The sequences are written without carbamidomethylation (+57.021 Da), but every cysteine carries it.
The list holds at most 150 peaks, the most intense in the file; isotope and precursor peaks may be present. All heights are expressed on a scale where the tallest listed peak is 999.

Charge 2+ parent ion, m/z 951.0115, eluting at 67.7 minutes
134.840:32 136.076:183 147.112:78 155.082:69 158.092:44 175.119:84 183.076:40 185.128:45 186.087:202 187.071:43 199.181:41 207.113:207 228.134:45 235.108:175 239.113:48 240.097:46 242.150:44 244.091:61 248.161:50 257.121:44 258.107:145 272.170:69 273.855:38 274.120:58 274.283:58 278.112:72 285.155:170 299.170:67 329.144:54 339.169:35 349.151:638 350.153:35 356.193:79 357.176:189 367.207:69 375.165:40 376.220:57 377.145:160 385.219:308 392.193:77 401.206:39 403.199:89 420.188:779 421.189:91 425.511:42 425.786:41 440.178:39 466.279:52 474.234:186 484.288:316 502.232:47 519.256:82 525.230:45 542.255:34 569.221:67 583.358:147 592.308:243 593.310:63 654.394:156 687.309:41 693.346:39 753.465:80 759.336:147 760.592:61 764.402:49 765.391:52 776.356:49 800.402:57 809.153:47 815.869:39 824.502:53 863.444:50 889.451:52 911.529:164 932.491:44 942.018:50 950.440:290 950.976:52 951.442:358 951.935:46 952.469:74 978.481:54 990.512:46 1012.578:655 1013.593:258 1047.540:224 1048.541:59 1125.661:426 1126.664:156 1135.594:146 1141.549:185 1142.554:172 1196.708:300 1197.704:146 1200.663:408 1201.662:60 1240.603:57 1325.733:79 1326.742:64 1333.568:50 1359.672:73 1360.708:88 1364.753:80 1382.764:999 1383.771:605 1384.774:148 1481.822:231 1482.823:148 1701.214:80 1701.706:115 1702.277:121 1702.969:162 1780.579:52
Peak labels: y1+ 147.112 | y2+ 248.161 | y3+ 385.219 | y4+ 484.288 | y5+ 583.358 | y6+ 654.394 | y7+ 753.465 | y8+ 824.502 | y9+ 911.529 | y10+ 1012.578 | y11+ 1125.661 | y12+ 1196.708 | y13+ 1325.733 | y14+ 1382.764 | y15+ 1481.822 | b2+ 235.108 | b3+ 349.151 | b4+ 420.188 | b5+ 519.256 | b8+ 776.356 | b9+ 889.451 | y3-H2O+ 367.207 | y4-H2O+ 466.279 | y14-H2O+ 1364.753 | b5-NH3+ 502.232 | b7-H2O+ 687.309 | b8-NH3+ 759.336 | a2+ 207.113 | a4+ 392.193 | int NA-CO 158.092 | int AI 185.128 | int NA 186.087 | int GE 187.071 | int AVG 228.134 | int HT 239.113 | int GEA-H2O 240.097 | int AVA 242.150 | int GEA 258.107 | int YN 278.112 | int NAV 285.155 | int AVGE 357.176 | imm Y 136.076 | b3+ isotope 350.153 | b4+ isotope 421.189 | y11+ isotope 1126.664 | y12+ isotope 1197.704 | y13+ isotope 1326.742 | y14+ isotope 1383.771 | y14+ 2nd isotope 1384.774 | y15+ isotope 1482.823
What it could be:
* AYNAVGEAITSAVAVVHTK, 99%
PTMs: none | Molecular formula: C84H137N23O27 | Precursor mass error: +1.6 ppm | Matched intensity: 62% | Species: Drosophila melanogaster | Precursor neutral mass: 1900.008 Da | Order taken from the database: A1-Y2

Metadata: This one is from Drosophila melanogaster. The sample: material: flight muscle. The protease here was trypsin. The fragmentation method was HCD, and the measurements were made on Q Exactive HF.